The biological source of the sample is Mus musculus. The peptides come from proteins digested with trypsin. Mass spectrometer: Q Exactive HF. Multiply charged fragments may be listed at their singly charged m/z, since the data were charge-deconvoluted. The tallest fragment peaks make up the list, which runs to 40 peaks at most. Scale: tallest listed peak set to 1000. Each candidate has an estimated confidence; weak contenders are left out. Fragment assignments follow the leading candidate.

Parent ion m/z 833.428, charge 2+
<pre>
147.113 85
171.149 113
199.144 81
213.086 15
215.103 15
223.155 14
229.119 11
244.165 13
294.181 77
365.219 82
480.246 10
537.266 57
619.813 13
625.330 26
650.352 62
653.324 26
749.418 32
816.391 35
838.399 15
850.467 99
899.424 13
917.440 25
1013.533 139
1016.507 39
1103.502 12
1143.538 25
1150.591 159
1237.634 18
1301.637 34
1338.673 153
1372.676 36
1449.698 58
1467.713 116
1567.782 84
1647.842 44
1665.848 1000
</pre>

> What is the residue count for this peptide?
Peptide length = 15 residues.

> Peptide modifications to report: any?
No, none to report.

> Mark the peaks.
147.113 = y(1); 294.181 = y(2); 365.219 = y(3); 480.246 = y(4); 537.266 = y(5); 650.352 = y(6); 749.418 = y(7); 850.467 = y(8); 1013.533 = y(9); 1150.591 = y(10); 1237.634 = y(11); 1338.673 = y(12); 1467.713 = y(13); 199.144 = b(2); 653.324 = b(6); 816.391 = b(7); 917.440 = b(8); 1016.507 = b(9); 1301.637 = b(12); 1372.676 = b(13); 1449.698 = y(13)-H2O; 899.424 = b(8)-H2O; 171.149 = a(2); 625.330 = a(6); 1665.848 = precursor; 229.119 = int VE

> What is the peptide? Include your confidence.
{"VVETSHYTVLGDAFK": "99%"}

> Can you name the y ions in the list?
y1, y2, y3, y4, y5, y6, y7, y8, y9, y10, y11, y12 and y13.